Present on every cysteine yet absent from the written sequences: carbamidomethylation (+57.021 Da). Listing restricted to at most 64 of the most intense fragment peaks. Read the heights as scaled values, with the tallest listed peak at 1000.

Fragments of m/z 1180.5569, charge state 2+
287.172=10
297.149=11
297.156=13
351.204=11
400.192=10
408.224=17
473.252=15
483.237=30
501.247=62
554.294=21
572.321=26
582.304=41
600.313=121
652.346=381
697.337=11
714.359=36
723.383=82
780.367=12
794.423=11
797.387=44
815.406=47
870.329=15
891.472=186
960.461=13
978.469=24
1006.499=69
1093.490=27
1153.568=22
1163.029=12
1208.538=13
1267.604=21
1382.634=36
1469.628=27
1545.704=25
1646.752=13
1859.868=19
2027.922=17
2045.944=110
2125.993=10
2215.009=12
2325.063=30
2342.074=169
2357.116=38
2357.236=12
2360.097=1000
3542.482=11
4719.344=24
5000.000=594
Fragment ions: [(297.156, "b4-18"), (351.204, "y3"), (408.224, "y4"), (473.252, "a5"), (483.237, "b5-18"), (501.247, "b5"), (572.321, "a6"), (582.304, "b6-18"), (600.313, "b6"), (652.346, "y6"), (697.337, "b7-17"), (714.359, "b7"), (723.383, "y7"), (794.423, "y8"), (797.387, "b8-18"), (815.406, "b8"), (891.472, "y9"), (960.461, "b9-18"), (978.469, "b9"), (1006.499, "y10"), (1093.490, "b10"), (1153.568, "y11"), (1267.604, "y12"), (1382.634, "y13"), (1469.628, "b13"), (1545.704, "y14"), (1646.752, "y15"), (1859.868, "y17"), (2027.922, "y18-18"), (2045.944, "y18"), (2215.009, "y20-17"), (2360.097, "precursor")]
Proposed peptide: AGSVWVNTYDNFDPAAPFGGFK
Confidence: very high
Modified residues: none
Calculated mass: 2359.0909 Da
Precursor error: +3.5 ppm
Intensity explained: 72%
Backbone bonds with an ion: 15 of 21
Measured neutral mass: 2359.099 Da
Residues whose order the peaks leave open: A1-V4, P17-F18, G20-K22

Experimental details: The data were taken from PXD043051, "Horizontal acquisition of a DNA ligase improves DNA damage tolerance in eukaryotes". The origin of the sample is Adineta vaga. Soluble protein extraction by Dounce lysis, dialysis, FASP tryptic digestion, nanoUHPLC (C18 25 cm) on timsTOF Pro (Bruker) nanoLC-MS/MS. Conditions of this sample: material: whole animal soluble protein extract. Proteolysis was carried out with trypsin. The experiment used timsTOF Pro as its mass spectrometer.